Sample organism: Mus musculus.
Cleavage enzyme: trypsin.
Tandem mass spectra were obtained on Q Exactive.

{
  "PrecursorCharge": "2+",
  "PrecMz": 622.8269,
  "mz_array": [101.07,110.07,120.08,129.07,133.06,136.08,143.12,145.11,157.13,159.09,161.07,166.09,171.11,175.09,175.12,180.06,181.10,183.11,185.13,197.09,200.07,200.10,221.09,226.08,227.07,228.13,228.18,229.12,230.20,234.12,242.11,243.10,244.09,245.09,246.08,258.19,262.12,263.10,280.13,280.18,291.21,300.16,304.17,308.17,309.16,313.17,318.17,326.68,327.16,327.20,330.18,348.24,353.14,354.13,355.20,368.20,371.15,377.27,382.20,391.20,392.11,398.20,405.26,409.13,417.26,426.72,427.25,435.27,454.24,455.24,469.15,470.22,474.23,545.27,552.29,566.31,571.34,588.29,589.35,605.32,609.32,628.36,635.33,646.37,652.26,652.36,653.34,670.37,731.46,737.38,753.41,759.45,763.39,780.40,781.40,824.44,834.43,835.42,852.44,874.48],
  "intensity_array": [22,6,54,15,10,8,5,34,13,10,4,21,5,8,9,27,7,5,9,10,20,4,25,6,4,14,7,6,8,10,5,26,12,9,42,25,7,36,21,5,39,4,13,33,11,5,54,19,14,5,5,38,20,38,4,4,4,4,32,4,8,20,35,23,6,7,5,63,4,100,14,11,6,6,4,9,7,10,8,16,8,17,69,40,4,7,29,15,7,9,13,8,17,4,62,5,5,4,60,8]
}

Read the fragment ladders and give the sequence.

The precursor has m/z 622.8269 and charge 2+, which gives a neutral mass of 1243.639 Da.

b series, N-terminal residue first, counted from a proton (1.007):
b1 308.17: +307.16 = Y with the terminal +144.10
b2 455.24: +147.07 = F
b3 552.29: +97.05 = P
b4 653.34: +101.05 = T
b5 781.40: +128.06 = Q
b6 852.44: +71.04 = A
From the last b ion up to MH+ less water: 374.20 = an unassigned stretch

From these steps alone: (+144.10)-YFPTQA[374.20 Da].

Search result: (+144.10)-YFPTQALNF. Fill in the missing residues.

374.20: LNF, 374.195 by calculation
Total: 1243.636 Da calculated, 1243.639 Da from the precursor.

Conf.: 99%
Identified fragments:
166.09  y1
280.13  y2
308.17  b1
455.24  b2
552.29  b3
653.34  b4
781.40  b5
852.44  b6
262.12  y2-H2O
263.10  y2-NH3
635.33  b4-H2O
763.39  b5-H2O
834.43  b6-H2O
835.42  b6-NH3
280.18  a1
427.25  a2
753.41  a5
824.44  a6
309.16  PTQ-H2O internal
327.16  PTQ internal
398.20  PTQA internal
474.23  FPTQ internal
101.07  Q immonium
120.08  F immonium
136.08  Y immonium
145.11  whole tag